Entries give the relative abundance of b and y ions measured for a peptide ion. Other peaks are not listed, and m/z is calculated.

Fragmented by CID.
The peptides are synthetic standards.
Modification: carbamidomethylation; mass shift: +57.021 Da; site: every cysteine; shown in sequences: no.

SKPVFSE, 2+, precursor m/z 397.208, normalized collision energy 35
(148.060, 8) <y1>,
(216.134, 52) <b2>,
(235.092, 20) <y2>,
(323.682, 3) <b6(2+)>,
(382.161, 16) <y3>,
(412.255, 7) <b4>,
(481.229, 2) <y4>,
(559.324, 18) <b5>,
(578.282, 100) <y5>,
(646.356, 19) <b6>

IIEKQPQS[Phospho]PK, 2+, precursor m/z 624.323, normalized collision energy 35
(227.175, 19) <b2>,
(244.166, 23) <y2>,
(355.216, 1) <b6(2+)>,
(356.218, 15) <b3>,
(411.164, 12) <y3>,
(446.718, 16) <y7(2+)>,
(484.313, 25) <b4>,
(502.744, 12) <b8(2+)>,
(511.239, 20) <y8(2+)>,
(539.223, 9) <y4>,
(567.781, 32) <y9(2+)>,
(612.372, 61) <b5>,
(636.275, 100) <y5>,
(764.334, 8) <y6>,
(837.483, 11) <b7>,
(892.429, 28) <y7>,
(1004.481, 15) <b8>,
(1021.471, 34) <y8>,
(1134.555, 1) <y9>

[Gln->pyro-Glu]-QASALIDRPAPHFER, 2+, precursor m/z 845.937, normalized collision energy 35
(270.108, 2) <b3>,
(304.162, 1) <y2>,
(341.146, 11) <b4>,
(427.219, 2) <y7(2+)>,
(451.230, 3) <y3>,
(454.230, 11) <b5>,
(505.270, 100) <y8(2+)>,
(562.783, 2) <y9(2+)>,
(567.314, 4) <b6>,
(588.289, 2) <y4>,
(619.325, 2) <y10(2+)>,
(620.825, 9) <b12(2+)>,
(675.867, 2) <y11(2+)>,
(682.341, 1) <b7>,
(685.342, 18) <y5>,
(694.359, 3) <b13(2+)>,
(711.386, 4) <y12(2+)>,
(754.902, 4) <y13(2+)>,
(756.379, 4) <y6>,
(758.881, 9) <b14(2+)>,
(790.421, 2) <y14(2+)>,
(838.442, 10) <b8>,
(853.432, 36) <y7>,
(1006.532, 18) <b10>,
(1103.584, 2) <b11>,
(1240.643, 8) <b12>,
(1387.712, 2) <b13>,
(1516.754, 19) <b14>

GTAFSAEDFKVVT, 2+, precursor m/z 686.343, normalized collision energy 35
(219.134, 4) <y2>,
(318.202, 1) <y3>,
(354.700, 1) <y6(2+)>,
(377.182, 3) <b4>,
(446.297, 9) <y4>,
(454.740, 2) <y8(2+)>,
(464.214, 3) <b5>,
(498.256, 4) <y9(2+)>,
(527.746, 11) <b10(2+)>,
(535.251, 6) <b6>,
(571.790, 7) <y10(2+)>,
(577.280, 60) <b11(2+)>,
(593.366, 12) <y5>,
(607.309, 4) <y11(2+)>,
(626.814, 100) <b12(2+)>,
(657.832, 13) <y12(2+)>,
(664.294, 29) <b7>,
(708.393, 8) <y6>,
(779.321, 12) <b8>,
(837.435, 10) <y7>,
(908.472, 17) <y8>,
(926.389, 15) <b9>,
(995.504, 14) <y9>,
(1054.484, 16) <b10>,
(1153.552, 53) <b11>,
(1252.621, 7) <b12>